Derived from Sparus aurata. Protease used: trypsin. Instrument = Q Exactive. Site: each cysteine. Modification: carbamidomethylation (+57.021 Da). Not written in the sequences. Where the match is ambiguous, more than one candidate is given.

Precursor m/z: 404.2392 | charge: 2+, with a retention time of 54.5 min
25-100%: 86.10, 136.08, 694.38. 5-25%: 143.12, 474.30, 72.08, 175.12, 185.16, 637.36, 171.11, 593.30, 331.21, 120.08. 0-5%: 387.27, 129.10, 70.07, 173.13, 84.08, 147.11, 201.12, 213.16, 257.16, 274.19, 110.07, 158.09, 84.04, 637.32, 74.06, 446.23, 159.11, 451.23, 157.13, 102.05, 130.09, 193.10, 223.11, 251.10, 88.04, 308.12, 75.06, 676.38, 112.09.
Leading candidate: LGYSLVR - 0.99
Mods: none
Formula: C37H62N10O10
Protein's organism: Sparus aurata
Residues whose order the peaks leave open: none
Marked peaks: 175.12 [y1]; 274.19 [y2]; 387.27 [y3]; 474.30 [y4]; 637.36 [y5]; 694.38 [y6]; 171.11 [b2]; 158.09 [y1-NH3]; 257.16 [y2-NH3]; 676.38 [y6-H2O]; 143.12 [a2]; 173.13 [internal SL-CO]; 185.16 [internal LV-CO]; 201.12 [internal SL]; 213.16 [internal LV]; 223.11 [internal YS-CO]; 251.10 [internal YS]; 308.12 [internal GYS]; 72.08 [V immonium]; 86.10 [L/I immonium]; 112.09 [R-NH3 immonium]; 136.08 [Y immonium]